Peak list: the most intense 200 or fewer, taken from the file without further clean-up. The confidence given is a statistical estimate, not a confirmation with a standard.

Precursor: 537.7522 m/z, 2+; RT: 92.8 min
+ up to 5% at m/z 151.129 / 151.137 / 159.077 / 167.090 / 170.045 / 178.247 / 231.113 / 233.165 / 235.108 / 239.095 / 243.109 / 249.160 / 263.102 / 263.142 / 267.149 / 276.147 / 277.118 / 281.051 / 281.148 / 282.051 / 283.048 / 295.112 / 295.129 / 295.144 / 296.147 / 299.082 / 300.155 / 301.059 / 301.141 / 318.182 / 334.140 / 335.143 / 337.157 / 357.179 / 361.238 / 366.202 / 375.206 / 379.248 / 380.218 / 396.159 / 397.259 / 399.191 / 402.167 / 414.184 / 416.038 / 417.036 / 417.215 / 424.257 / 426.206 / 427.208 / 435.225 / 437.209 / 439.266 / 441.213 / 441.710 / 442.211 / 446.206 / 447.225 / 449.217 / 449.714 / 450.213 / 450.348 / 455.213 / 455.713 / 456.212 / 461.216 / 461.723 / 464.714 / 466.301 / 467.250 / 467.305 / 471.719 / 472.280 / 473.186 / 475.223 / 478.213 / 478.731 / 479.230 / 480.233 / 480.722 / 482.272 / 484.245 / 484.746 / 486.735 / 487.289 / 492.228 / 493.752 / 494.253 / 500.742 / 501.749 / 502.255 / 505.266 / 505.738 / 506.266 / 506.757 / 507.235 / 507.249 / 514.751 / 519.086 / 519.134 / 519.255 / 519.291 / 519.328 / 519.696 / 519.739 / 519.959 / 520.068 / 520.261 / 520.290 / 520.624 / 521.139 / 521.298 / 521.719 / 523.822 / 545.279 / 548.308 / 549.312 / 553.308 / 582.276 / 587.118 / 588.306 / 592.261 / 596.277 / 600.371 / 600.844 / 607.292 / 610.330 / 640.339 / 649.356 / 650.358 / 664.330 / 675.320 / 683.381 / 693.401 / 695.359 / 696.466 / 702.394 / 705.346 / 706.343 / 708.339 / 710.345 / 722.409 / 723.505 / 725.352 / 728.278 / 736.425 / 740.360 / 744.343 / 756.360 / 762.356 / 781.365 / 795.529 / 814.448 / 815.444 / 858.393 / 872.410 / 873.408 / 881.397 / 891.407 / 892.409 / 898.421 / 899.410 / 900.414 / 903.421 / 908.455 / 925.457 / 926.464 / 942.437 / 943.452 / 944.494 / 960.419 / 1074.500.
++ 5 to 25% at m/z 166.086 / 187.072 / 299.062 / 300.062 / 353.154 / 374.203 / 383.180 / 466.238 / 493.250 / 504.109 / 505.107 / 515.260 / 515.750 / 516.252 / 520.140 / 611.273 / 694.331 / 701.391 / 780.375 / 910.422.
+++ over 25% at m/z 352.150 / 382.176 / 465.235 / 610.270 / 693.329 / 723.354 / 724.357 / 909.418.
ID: FFSPMLGEF (99%)
Modifications: none
Backbone bonds with an ion: 7 of 8
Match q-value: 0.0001
From protein: Fibrinogen alpha chain (FGA, P02671)
Position in protein: 532-540
Annotated peaks:
y1: 166.09
y2: 295.13
y3: 352.15
y4: 465.24
y5: 596.28
y6: 693.33
b2: 295.14
b3: 382.18
b4: 479.23
b5: 610.27
b6: 723.35
b7: 780.38
b8: 909.42
y2-H2O: 277.12
y3-H2O: 334.14
y4-H2O: 447.23
y6-H2O: 675.32
b4-H2O: 461.22
b5-H2O: 592.26
b6-H2O: 705.35
b8-H2O: 891.41
a2: 267.15
a5: 582.28
a6: 695.36
prec: 1074.50
int GE-CO: 159.08
int GE: 187.07
int FS: 235.11
int LGE: 300.16
y1 M+1: 167.09
b2 M+1: 296.15
y3-H2O M+1: 335.14
y3 M+1: 353.15
b3 M+1: 383.18
y4 M+1: 466.24
b5 M+1: 611.27
y6 M+1: 694.33
b6-H2O M+1: 706.34
b6 M+1: 724.36
b8-H2O M+1: 892.41
b8 M+1: 910.42

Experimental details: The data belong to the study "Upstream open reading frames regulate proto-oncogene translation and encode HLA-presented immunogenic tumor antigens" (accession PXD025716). Sample: Homo sapiens. Conditions of this sample: material: CD34-enriched hematopoietic progenitor cells from mobilized blood; clinical group: benign (no hematological malignancy); extract: HLA class I peptides (W6/32 immunoaffinity); method: nano-LC-MS/MS, Orbitrap Fusion Lumos, CID, positive. The peptides were measured without protease digestion. Fragmentation was done with CID.